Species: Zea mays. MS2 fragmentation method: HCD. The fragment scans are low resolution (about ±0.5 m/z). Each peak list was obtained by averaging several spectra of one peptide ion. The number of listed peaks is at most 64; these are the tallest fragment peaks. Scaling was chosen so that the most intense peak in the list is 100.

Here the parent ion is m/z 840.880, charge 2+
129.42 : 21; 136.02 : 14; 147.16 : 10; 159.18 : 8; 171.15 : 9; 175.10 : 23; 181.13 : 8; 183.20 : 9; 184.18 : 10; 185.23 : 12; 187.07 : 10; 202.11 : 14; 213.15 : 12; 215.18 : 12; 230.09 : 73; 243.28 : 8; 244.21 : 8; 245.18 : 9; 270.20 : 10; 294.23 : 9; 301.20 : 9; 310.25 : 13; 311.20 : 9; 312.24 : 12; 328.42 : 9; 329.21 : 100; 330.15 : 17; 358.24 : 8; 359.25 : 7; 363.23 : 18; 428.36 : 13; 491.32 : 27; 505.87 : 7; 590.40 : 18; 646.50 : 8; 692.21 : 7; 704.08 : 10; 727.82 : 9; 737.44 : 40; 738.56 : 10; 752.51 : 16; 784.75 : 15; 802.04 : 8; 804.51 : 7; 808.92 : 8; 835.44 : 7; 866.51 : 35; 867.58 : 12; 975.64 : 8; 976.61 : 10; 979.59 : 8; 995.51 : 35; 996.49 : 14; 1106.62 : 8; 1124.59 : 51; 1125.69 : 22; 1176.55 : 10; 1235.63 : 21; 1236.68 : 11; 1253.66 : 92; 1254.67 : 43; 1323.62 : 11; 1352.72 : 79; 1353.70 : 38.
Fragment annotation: 175.10 [y1 +R] | 363.23 [y3 +GM] | 491.32 [y4 +Q] | 590.40 [y5 +V] | 737.44 [y6 +F] | 866.51 [y7 +E] | 995.51 [y8 +E] | 1124.59 [y9 +E] | 1253.66 [y10 +E] | 1352.72 [y11 +V] | 230.09 [b2 +ND] | 329.21 [b3 +V] | 428.36 [b4 +V] | 1106.62 [y9-H2O] | 1235.63 [y10-H2O] | 213.15 [b2-NH3] | 312.24 [b3-NH3] | 202.11 [a2] | 301.20 [a3] | 738.56 [y6 iso1] | 867.58 [y7 iso1] | 996.49 [y8 iso1] | 1125.69 [y9 iso1] | 1236.68 [y10-H2O iso1] | 1254.67 [y10 iso1] | 1353.70 [y11 iso1]
Assignment: NDVVEEEEFVQGMR, near certain, 99%
Matched intensity: 69%
Residues the ladder does not order: N1-D2, G12-M13